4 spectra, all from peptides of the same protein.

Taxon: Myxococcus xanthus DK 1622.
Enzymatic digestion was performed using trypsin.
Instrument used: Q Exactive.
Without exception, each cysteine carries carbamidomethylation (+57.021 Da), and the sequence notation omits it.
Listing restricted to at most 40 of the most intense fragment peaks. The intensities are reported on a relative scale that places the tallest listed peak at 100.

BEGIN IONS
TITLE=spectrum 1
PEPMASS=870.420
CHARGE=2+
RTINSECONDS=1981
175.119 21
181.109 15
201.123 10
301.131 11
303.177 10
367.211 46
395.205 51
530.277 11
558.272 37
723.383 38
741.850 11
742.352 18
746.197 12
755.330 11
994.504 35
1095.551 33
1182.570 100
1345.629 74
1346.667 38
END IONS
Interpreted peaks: {"175.12": "y(1)", "301.13": "int(HY)", "303.18": "y(3)", "367.21": "a(4)", "395.21": "b(4)", "530.28": "a(5)", "558.27": "b(5)", "723.38": "y(7)", "741.85": "y(14)++", "742.35": "y(14)++ iso1", "994.50": "y(10)", "1095.55": "y(11)", "1182.57": "y(12)", "1345.63": "y(13)"}
Likeliest peptide: VSAHYSTGVDASYVAGR (firm)

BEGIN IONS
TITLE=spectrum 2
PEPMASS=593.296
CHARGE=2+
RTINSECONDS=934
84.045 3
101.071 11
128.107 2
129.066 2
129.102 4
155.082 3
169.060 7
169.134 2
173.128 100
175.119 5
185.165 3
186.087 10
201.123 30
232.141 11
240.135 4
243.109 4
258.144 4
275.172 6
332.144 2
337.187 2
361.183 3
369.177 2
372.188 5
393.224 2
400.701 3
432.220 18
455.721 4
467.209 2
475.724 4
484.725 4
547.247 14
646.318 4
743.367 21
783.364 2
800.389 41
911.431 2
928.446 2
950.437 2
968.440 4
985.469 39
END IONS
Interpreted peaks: {"84.05": "imm. E-H2O", "101.07": "imm. Q", "155.08": "int(GP)", "173.13": "a(2)", "175.12": "y(1)", "186.09": "int(GQ)", "201.12": "b(2)", "232.14": "y(2)", "240.14": "b(3)-H2O", "243.11": "int(GQG)", "258.14": "b(3)", "361.18": "y(3)", "369.18": "b(4)-NH3", "372.19": "y(7)++", "400.70": "y(8)++", "432.22": "y(4)", "455.72": "y(9)-H2O++", "484.73": "y(10)-NH3++", "547.25": "y(5)", "646.32": "y(6)", "743.37": "y(7)", "783.36": "y(8)-NH3", "800.39": "y(8)", "928.45": "y(9)", "968.44": "y(10)-NH3", "985.47": "y(10)"}
Likeliest peptide: TVGQGPVDAEGR (firm)

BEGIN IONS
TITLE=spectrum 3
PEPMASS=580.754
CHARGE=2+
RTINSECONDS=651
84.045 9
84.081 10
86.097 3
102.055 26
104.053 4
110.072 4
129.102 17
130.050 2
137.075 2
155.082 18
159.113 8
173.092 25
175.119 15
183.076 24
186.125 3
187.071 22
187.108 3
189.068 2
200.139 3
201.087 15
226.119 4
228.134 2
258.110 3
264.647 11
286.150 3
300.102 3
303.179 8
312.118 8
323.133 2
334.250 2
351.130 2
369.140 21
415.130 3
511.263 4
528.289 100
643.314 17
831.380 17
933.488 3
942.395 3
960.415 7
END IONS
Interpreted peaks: {"84.05": "imm. E-H2O", "102.06": "a(1)", "104.05": "imm. M", "173.09": "a(2)", "175.12": "y(1)", "183.08": "b(2)-H2O", "187.07": "int(EG)", "189.07": "int(GM)", "201.09": "b(2)", "226.12": "int(PQ)", "258.11": "int(AEG)", "286.15": "y(2)-NH3", "303.18": "y(2)", "312.12": "b(3)-H2O", "369.14": "b(4)-H2O", "511.26": "y(4)-NH3", "528.29": "y(4)", "643.31": "y(5)", "831.38": "y(7)", "942.40": "y(8)-H2O", "960.42": "y(8)"}
Likeliest peptide: EAEGMDPQQR (firm)

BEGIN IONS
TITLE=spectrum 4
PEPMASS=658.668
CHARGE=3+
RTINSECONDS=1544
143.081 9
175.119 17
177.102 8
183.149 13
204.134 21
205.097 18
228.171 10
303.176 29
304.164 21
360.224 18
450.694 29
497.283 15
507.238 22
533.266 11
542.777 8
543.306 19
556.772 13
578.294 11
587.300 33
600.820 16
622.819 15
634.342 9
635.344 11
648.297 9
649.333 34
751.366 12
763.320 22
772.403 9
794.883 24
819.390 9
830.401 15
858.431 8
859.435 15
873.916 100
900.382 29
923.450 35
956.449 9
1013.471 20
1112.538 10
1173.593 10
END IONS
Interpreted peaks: {"175.12": "y(1)", "228.17": "b(2)", "303.18": "y(2)", "543.31": "y(9)++", "600.82": "y(10)++", "649.33": "y(11)-H2O++", "751.37": "y(13)++", "794.88": "y(14)++", "830.40": "y(15)++", "873.92": "y(16)++", "923.45": "y(17)++"}
Likeliest peptide: KVSASADDDEVVLRGEQR (firm)
Further peaks fit a co-eluting peptide: GFVLHDDTEQR, 2+, precursor 658.81. Ions: b(2) 205.10, b(3) 304.16, y(4) 533.27, y(5) 648.30, y(6) 763.32, y(7) 900.38, y(8) 1013.47, y(9) 1112.54

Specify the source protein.
Polyketide synthase type I (MXAN_4300, Q1D4E8).

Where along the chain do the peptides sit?
EAEGMDPQQR (119-128), VSAHYSTGVDASYVAGR (175-191), TVGQGPVDAEGR (844-855), KVSASADDDEVVLRGEQR (1010-1027).

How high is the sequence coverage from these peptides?
57 out of 1422 residues (4%).